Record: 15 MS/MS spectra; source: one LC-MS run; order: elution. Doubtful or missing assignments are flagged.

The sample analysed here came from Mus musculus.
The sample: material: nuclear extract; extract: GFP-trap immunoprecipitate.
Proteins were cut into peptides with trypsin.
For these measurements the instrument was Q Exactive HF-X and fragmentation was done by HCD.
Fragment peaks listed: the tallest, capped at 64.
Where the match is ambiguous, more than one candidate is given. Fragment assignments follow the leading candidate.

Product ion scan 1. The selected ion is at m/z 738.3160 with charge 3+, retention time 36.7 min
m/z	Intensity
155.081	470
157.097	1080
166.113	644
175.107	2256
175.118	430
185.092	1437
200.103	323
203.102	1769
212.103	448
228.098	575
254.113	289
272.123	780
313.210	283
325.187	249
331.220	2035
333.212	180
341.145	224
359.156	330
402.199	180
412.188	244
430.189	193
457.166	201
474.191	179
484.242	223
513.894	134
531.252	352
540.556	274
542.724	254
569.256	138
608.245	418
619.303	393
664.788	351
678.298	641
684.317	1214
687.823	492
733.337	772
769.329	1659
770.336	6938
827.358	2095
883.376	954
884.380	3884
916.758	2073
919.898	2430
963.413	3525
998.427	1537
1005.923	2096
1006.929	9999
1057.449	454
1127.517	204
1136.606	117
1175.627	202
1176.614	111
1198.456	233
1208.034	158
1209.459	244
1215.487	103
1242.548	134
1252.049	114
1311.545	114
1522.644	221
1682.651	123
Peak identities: 175.12 [y1+ +R]; 331.22 [y2+ +R]; 166.11 [y2++]; 678.30 [y5+ +ECD]; 542.72 [y8++ +YQD]; 1215.49 [y9+ +M]; 608.25 [y9++]; 664.79 [y10++ +L]; 1005.92 [y17++]; 203.10 [b2+ +TT]; 272.12 [b3+ +S[Dehydrated]]; 359.16 [b4+ +S]; 430.19 [b5+ +A]; 313.21 [y2-H2O+]; 1198.46 [y9-NH3+]; 1311.55 [y10-NH3+]; 769.33 [y12-H2O++]; 883.38 [y14-H2O++]; 185.09 [b2-H2O+]; 254.11 [b3-H2O+]; 341.15 [b4-H2O+]; 175.11 [a2+]; 402.20 [a5+]; 228.10 [int(S[Dehydrated]SA)]
Plausible peptides:
  TTS[Dehydrated]SANNP[Oxidation]NLMYQDECDRR, probability 40%

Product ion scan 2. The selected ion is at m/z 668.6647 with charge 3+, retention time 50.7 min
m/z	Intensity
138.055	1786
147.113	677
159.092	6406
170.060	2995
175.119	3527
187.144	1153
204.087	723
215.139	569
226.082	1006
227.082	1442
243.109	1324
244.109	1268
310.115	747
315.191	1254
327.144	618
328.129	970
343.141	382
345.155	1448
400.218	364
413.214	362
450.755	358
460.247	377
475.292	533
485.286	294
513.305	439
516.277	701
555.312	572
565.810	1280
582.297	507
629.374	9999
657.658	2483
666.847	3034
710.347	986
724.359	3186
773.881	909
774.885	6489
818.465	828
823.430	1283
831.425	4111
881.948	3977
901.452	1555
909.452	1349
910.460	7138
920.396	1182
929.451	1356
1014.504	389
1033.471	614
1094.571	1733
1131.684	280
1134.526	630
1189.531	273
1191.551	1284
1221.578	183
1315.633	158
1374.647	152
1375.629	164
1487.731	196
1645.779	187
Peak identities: 175.12 [y1+ +R]; 629.37 [y5+]; 315.19 [y5++]; 450.76 [y7++ +RD]; 773.88 [y13++]; 909.45 [y16++ +GTL]; 244.11 [b2+ +WG]; 345.16 [b3+ +T]; 327.14 [b3-H2O+]; 159.09 [imm(W)]
Plausible peptides:
  WGTLTD[Dehydrated]CVVM[Oxidation]RDPQTKR, probability 20%
  WGTLT[Dehydrated]DCVVM[Oxidation]RDPQTKR, probability 15%
The site of the modification is ambiguous.

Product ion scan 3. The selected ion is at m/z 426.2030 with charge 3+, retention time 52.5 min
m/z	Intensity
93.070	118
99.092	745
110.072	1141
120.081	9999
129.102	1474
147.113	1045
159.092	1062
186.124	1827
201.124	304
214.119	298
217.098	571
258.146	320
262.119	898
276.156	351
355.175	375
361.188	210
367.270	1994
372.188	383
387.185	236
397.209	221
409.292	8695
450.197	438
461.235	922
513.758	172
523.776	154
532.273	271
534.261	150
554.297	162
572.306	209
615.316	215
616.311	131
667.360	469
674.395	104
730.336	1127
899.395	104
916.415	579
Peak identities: 147.11 [y1+ +K]; 276.16 [y2+ +E]; 461.24 [y4+ +GQ]; 532.27 [y5+ +A]; 615.32 [y6+ +T[Dehydrated]]; 730.34 [y7+ +D]; 916.42 [y8+ +W]; 262.12 [b2+ +FN]; 361.19 [b3+ +V]; 129.10 [y1-H2O+]; 258.15 [y2-H2O+]; 387.19 [y3-NH3+]; 899.40 [y8-NH3+]; 450.20 [y8-NH3++]; 186.12 [int(NV-CO)]; 214.12 [int(NV)]; 120.08 [imm(F)]; 159.09 [imm(W)]
Plausible peptides:
  FNVWDT[Dehydrated]AGQEK, probability 65%
  FNVWD[Dehydrated]TAGQEK, probability 25%
The site of the modification is ambiguous.

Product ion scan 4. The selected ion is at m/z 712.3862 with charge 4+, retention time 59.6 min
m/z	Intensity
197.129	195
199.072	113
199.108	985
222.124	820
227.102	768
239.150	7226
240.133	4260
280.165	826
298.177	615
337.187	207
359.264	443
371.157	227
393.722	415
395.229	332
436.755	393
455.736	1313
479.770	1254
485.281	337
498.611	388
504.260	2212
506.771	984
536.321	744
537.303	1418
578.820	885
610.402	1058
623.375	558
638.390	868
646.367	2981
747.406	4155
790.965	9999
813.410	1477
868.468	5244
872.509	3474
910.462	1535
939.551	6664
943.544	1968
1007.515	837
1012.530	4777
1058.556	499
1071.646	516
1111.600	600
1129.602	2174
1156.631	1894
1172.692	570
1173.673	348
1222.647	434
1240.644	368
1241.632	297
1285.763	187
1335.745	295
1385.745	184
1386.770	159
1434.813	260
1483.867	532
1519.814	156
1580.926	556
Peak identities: 813.41 [y7+]; 910.46 [y8+ +P]; 455.74 [y8++]; 1007.52 [y9+ +P]; 504.26 [y9++]; 1385.75 [y13+]; 239.15 [b3-H2O+]; 240.13 [b3-NH3+]; 337.19 [b4-NH3+]; 536.32 [b6-H2O+]; 537.30 [b6-NH3+]; 280.17 [int(PVT-H2O)]; 298.18 [int(PVT)]
Plausible peptides:
  AGKPVTRASLEN[Deamidated]VHPPIAPPPTDIPDR, probability 30%
  AGKPVTRASLENVHPPIAPPPTDIPDR picked at isotope +1, probability 30%
  PRPPRPEPPPGLMALEVPEPLGEDKK, probability 15%

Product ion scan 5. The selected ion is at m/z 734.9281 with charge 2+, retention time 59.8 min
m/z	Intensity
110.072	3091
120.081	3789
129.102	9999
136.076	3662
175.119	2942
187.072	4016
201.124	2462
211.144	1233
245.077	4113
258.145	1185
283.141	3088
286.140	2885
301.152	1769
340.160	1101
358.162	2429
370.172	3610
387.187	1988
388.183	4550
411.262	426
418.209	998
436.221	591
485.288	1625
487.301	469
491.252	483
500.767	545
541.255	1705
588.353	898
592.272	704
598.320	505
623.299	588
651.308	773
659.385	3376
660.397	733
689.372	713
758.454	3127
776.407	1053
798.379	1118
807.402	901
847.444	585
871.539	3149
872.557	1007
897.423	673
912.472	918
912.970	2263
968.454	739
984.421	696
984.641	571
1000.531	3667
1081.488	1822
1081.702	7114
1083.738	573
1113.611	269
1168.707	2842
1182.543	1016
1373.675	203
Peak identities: 175.12 [y1+ +R]; 487.30 [y5+]; 588.35 [y6+ +T]; 659.39 [y7+ +A]; 758.45 [y8+ +V]; 871.54 [y9+ +L]; 1168.71 [y12+ +SPI]; 301.15 [b3+ +[Formyl]-SGK]; 388.18 [b4+ +S]; 598.32 [b6+ +PI]; 283.14 [b3-H2O+]; 370.17 [b4-H2O+]; 411.26 [int(SPIL)]
Plausible peptides:
  [Formyl]-SGKSPILVATAVAAR, probability 85%
Calculated monoisotopic mass: 1467.8409 Da | Error: +0.5 ppm | Residues whose order the peaks leave open: S1-K3, P5-I6, A11-A14

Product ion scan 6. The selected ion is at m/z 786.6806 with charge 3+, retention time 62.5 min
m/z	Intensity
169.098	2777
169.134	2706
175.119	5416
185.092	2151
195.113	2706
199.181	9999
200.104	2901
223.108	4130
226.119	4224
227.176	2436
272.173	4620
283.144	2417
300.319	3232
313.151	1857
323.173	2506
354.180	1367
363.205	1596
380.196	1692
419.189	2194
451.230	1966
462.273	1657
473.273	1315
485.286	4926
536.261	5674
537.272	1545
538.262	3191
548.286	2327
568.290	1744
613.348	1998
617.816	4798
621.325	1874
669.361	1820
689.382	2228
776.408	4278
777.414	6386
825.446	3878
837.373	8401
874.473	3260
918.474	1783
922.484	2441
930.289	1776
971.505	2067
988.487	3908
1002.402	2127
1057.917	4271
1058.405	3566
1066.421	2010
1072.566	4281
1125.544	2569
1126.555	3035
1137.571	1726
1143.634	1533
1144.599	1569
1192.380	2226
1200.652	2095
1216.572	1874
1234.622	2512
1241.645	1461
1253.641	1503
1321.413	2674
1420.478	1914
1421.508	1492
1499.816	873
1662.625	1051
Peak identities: 930.29 [y8+]; 1192.38 [y10+ +DF]; 1321.41 [y11+ +E]; 1420.48 [y12+ +V]; 1662.63 [y15+ +GGK]; 1002.40 [y18++ +NNL]; 1066.42 [y19++ +Q]; 227.18 [b2+ +LI]; 1057.92 [y19-NH3++]; 199.18 [a2+]
Plausible peptides:
  LIQNNLGGKVEDFCCE[Dehydrated]ECM[Oxidation]SK, probability 15%
  LIQNNLGGKVEDFCCEE[Dehydrated]CM[Oxidation]SK, probability 15%
  LIQNNLGGKVEDFCCEECM[Oxidation]S[Dehydrated]K, probability 10%
The site of the modification is ambiguous.

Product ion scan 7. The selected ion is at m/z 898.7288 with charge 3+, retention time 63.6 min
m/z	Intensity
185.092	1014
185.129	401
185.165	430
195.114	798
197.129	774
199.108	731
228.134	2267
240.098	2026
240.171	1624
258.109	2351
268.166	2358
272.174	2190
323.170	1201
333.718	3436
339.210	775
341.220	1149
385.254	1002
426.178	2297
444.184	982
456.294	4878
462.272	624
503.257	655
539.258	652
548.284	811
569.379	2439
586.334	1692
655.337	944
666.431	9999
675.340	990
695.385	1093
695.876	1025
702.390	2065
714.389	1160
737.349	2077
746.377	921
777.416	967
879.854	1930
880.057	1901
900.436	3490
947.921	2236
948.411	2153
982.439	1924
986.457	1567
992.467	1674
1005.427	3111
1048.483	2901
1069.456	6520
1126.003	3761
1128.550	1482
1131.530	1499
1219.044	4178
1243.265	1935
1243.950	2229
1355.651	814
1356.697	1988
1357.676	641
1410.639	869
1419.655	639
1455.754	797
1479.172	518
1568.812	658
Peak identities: 947.92 [y18++]; 1005.43 [y19++ +D]; 1069.46 [y20++ +Q]; 1126.00 [y21++ +I]; 1219.04 [y22++ +W]; 258.11 [b2+ +EQ]; 444.18 [b3+ +W]; 240.10 [b2-H2O+]; 426.18 [b3-H2O+]; 539.26 [b4-H2O+]; 982.44 [b8-H2O+]
Plausible peptides:
  EQWIQDAEE[Dehydrated]CDRAGSVATCQAVM[Oxidation]R, probability 10%
  EQWIQDAE[Dehydrated]ECDRAGSVATCQAVM[Oxidation]R, probability 5%
  EQWIQDAEECDRAGS[Dehydrated]VATCQAVM[Oxidation]R, probability 5%
  EQWIQDAEECD[Dehydrated]RAGSVATCQAVM[Oxidation]R, probability 5%
The site of the modification is ambiguous.

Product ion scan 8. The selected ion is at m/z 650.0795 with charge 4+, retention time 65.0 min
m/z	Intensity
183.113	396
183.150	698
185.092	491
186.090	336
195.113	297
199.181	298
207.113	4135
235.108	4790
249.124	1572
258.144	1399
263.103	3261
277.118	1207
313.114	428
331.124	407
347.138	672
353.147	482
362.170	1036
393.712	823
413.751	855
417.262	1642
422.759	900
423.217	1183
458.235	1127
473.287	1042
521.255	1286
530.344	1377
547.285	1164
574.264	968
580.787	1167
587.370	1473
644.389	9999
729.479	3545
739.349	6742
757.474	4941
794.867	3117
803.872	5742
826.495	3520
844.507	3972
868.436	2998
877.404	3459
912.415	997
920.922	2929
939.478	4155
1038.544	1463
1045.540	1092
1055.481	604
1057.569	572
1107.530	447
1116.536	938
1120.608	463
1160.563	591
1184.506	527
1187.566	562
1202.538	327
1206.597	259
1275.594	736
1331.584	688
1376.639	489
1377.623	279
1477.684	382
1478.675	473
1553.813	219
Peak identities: 423.22 [y3+ +FEK]; 1045.54 [y8+]; 1160.56 [y9+ +D]; 580.79 [y9++]; 1275.59 [y10+ +D]; 1376.64 [y11+ +T]; 1477.68 [y12+ +T]; 739.35 [y12++]; 803.87 [y13++ +E]; 877.40 [y14++ +F]; 920.92 [y15++ +S]; 530.34 [b4+]; 644.39 [b6+ +GG]; 757.47 [b7+ +L]; 844.51 [b8+ +S]; 1120.61 [b10+ +FE]; 258.14 [y2-H2O+]; 794.87 [y13-H2O++]; 912.42 [y15-NH3++]; 826.50 [b8-H2O+]; 413.75 [b8-H2O++]; 868.44 [b16-NH3++]; 207.11 [int(SF-CO)]; 235.11 [int(SF)]; 249.12 [int(FE-CO)]; 277.12 [int(FE)]; 1478.68 [y12+ 13C]
Plausible peptides:
  [Formyl]-KLFIGGLSFETTDDSLREHFEK, probability 45%

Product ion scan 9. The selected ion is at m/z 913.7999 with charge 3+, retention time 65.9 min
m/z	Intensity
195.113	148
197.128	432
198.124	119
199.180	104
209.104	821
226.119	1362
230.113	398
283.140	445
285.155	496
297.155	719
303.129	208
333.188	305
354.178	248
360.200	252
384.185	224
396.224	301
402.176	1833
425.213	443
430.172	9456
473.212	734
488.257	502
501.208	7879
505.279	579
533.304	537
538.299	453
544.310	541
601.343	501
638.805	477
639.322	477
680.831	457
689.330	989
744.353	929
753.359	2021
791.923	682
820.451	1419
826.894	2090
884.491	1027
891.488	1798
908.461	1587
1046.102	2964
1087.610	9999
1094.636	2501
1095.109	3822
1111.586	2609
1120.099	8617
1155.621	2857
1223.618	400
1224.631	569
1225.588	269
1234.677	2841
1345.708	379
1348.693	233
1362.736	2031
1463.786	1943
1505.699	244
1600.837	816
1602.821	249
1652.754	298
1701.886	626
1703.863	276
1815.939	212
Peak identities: 333.19 [y3+ +ASR]; 533.30 [y5+ +SL]; 820.45 [y8+ +SSI]; 891.49 [y9+ +A]; 1087.61 [y11+ +PV]; 544.31 [y11++]; 1234.68 [y12+ +F]; 1362.74 [y13+ +Q]; 1463.79 [y14+ +T]; 1600.84 [y15+ +H]; 1701.89 [y16+ +T]; 1120.10 [y21++]; 1155.62 [y22++ +A]; 430.17 [b3+ +[Formyl]-TYH]; 501.21 [b4+ +A]; 638.81 [b11++]; 689.33 [b12++ +T]; 1505.70 [b13+ +Q]; 753.36 [b13++]; 826.89 [b14++ +F]; 1345.71 [y13-NH3+]; 791.92 [y15-H2O++]; 1111.59 [y21-NH3++]; 744.35 [b13-H2O++]; 402.18 [a3+]; 473.21 [a4+]; 197.13 [int(PV)]; 209.10 [int(HA)]; 230.11 [int(TQ)]; 297.16 [int(PAQ)]; 425.21 [int(PAQQ)]; 538.30 [int(PAQQL)]
Plausible peptides:
  [Formyl]-TYHAPAQQLTHTQFPVASSISLASR, probability 80%

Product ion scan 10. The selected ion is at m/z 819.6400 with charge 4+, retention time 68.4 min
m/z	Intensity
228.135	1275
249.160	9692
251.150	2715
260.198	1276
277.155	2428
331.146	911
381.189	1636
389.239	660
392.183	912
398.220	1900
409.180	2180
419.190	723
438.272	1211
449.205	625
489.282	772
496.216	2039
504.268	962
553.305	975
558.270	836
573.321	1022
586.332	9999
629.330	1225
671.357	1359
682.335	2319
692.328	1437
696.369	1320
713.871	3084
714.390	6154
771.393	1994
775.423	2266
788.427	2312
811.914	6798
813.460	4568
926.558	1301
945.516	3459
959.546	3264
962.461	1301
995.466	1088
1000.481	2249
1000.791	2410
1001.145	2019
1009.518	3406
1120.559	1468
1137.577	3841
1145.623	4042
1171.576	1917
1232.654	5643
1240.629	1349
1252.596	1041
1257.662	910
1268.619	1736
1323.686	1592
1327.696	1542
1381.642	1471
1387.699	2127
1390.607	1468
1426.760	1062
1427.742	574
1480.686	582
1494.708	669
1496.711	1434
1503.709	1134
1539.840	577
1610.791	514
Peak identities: 438.27 [y3+ +YKK]; 553.31 [y4+ +D]; 682.34 [y5+ +E]; 1009.52 [y8+ +DLV]; 1137.58 [y9+ +Q]; 1268.62 [y10+ +M]; 692.33 [y11++ +N[Deamidated]]; 1610.79 [y13+ +LN]; 1000.48 [y26+++]; 277.16 [b2+ +YL]; 392.18 [b3+ +D]; 449.21 [b4+ +G]; 1120.56 [b10+]; 1480.69 [y12-NH3+]; 995.47 [b18-H2O++]; 249.16 [a2+]
Plausible peptides:
  YLDGLTAERTSQNSELNN[Deamidated]MQDLVEDYKK, probability 40%
  YLDGLTAERTSQN[Deamidated]SELNNMQDLVEDYKK, probability 25%
  YLDGLTAERTSQ[Deamidated]NSELNNMQDLVEDYKK, probability 10%
  YLDGLTAERTSQNSELN[Deamidated]NMQDLVEDYKK, probability 5%
The site of the modification is ambiguous.

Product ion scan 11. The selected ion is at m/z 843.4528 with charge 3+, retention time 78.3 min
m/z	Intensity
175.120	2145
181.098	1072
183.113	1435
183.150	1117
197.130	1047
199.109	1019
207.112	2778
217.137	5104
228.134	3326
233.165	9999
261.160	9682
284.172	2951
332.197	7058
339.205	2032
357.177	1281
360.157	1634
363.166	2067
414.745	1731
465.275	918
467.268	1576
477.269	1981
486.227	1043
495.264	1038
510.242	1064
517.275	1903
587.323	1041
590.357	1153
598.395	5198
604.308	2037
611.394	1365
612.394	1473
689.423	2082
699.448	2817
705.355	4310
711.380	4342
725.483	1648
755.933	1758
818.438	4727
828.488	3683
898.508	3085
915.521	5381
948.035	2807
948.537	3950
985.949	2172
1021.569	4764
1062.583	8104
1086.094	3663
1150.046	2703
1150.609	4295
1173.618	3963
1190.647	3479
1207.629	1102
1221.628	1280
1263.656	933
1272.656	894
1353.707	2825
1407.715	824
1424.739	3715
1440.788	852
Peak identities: 477.27 [y5+]; 590.36 [y6+ +I]; 689.42 [y7+ +V]; 755.93 [y14++]; 898.51 [y17++ +DGL]; 948.04 [y18++ +V]; 1021.57 [y19++ +F]; 1086.09 [y20++ +E]; 1150.61 [y21++ +E]; 228.13 [b3+ +AGV]; 357.18 [b4+ +E]; 486.23 [b5+ +E]; 948.54 [y18++ 13C]
Plausible peptides:
  AGVEEFVDGLHEKLNTVVITASAK picked at isotope +1, probability 90%
Calculated monoisotopic mass: 2526.3330 Da | Residues whose order the peaks leave open: A1-V3, D8-L10, H11-V17, T20-K24

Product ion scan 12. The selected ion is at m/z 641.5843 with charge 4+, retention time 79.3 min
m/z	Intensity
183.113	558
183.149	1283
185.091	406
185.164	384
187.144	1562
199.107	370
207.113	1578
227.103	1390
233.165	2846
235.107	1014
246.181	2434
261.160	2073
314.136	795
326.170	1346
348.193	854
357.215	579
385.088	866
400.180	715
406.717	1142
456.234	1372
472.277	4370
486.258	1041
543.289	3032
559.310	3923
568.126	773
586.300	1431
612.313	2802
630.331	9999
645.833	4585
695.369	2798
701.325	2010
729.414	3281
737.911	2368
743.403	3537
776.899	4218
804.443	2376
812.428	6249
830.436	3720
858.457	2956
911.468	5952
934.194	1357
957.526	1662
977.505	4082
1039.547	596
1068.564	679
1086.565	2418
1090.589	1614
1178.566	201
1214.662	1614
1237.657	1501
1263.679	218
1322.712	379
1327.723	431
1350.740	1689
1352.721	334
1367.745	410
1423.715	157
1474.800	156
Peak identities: 586.30 [y4+]; 701.33 [y5+ +D]; 911.47 [y7+ +PL]; 456.23 [y7++]; 645.83 [b11++]; 695.37 [b12++ +V]; 776.90 [b13++ +Y]
Plausible peptides:
  REFGRYGPIVDVYVPLDFYTR picked at isotope +1, probability 90%
Calculated monoisotopic mass: 2561.3067 Da | Residues whose order the peaks leave open: R1-D11, P15-L16, F18-R21

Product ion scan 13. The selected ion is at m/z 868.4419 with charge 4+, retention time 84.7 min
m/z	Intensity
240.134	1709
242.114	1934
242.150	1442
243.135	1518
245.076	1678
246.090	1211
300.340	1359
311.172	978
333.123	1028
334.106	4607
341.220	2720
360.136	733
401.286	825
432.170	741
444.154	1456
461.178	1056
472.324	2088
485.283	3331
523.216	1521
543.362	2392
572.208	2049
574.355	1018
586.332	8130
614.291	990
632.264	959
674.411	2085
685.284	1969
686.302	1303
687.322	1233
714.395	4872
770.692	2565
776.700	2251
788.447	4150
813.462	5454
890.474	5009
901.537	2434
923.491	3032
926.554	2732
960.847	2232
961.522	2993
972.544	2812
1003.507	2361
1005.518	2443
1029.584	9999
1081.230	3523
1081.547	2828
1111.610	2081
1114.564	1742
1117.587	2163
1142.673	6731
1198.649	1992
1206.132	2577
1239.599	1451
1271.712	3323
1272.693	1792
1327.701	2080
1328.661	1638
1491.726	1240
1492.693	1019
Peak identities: 401.29 [y3+ +LLR]; 472.32 [y4+ +A]; 543.36 [y5+ +A]; 674.41 [y6+ +M]; 788.45 [y7+ +N]; 901.54 [y8+ +L]; 1029.58 [y10+ +GA]; 1142.67 [y11+ +L]; 1271.71 [y12+ +E]; 1206.13 [y22++]; 960.85 [y26+++]; 334.11 [b3+ +ETC]; 776.70 [b20+++]; 890.47 [y16-H2O++]; 444.15 [b4-H2O+]; 572.21 [b5-H2O+]; 242.15 [int(LGA)]; 333.12 [int(TCQ)]; 341.22 [int(QLV)]; 360.14 [int(CQQ)]
Plausible peptides:
  ETCQQLVEKPKDADSLFEHELGALNMAALLR picked at isotope +1, probability 90%
Calculated monoisotopic mass: 3468.7381 Da | Residues whose order the peaks leave open: E1-C3, L6-K9, P10-H19, G22-A23, L29-R31

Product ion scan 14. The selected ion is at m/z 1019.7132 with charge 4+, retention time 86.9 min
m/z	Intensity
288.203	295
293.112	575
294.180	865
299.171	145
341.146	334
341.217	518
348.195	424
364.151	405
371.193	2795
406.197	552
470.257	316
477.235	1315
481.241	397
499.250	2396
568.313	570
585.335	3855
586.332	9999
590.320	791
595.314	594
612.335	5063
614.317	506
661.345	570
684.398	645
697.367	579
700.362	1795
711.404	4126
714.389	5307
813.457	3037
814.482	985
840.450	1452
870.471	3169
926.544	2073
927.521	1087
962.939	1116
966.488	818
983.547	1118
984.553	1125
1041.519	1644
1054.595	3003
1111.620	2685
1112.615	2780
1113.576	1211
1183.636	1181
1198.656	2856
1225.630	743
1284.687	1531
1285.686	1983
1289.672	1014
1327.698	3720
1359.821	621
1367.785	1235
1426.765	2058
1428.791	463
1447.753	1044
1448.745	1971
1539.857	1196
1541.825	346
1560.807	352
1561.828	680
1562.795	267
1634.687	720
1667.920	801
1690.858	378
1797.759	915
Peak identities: 1367.79 [y13+]; 684.40 [y13++]; 661.35 [b5+]; 1634.69 [b13+]; 1797.76 [b14+ +Y]
Plausible peptides:
  RTFQQIQEEEDDDYPGSYS[Phospho]PQDPSAGPLLTEELIK, probability 30%
  RTFQQIQEEEDDDYPGSY[Phospho]SPQDPSAGPLLTEELIK, probability 15%
  RTFQQIQEEEDDDYPGS[Phospho]YSPQDPSAGPLLTEELIK, probability 5%
The site of the modification is ambiguous.

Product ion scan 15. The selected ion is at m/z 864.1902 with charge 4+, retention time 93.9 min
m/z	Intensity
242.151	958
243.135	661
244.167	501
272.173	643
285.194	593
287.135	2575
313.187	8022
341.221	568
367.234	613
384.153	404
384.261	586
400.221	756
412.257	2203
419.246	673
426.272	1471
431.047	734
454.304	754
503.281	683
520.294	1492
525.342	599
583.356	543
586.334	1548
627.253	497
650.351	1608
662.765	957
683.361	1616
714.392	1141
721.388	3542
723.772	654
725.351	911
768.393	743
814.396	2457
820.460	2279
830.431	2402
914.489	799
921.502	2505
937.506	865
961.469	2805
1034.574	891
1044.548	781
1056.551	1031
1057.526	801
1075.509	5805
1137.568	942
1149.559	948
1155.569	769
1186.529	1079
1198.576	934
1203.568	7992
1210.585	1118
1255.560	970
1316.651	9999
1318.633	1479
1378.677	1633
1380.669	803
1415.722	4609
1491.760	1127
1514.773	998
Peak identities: 503.28 [y4+]; 650.35 [y5+ +F]; 721.39 [y6+ +A]; 820.46 [y7+ +V]; 921.50 [y8+ +T]; 1034.57 [y9+ +L]; 1378.68 [y12+ +NDD]; 1491.76 [y13+ +I]; 287.14 [b3+ +SAQ]; 400.22 [b4+ +I]
Plausible peptides:
  SAQIMESQYGHLFDKIIINDDLTVAFNELK picked at isotope +1, probability 90%
Calculated monoisotopic mass: 3451.7334 Da | Residues whose order the peaks leave open: S1-Q3, M5-I17, N19-D21, N27-K30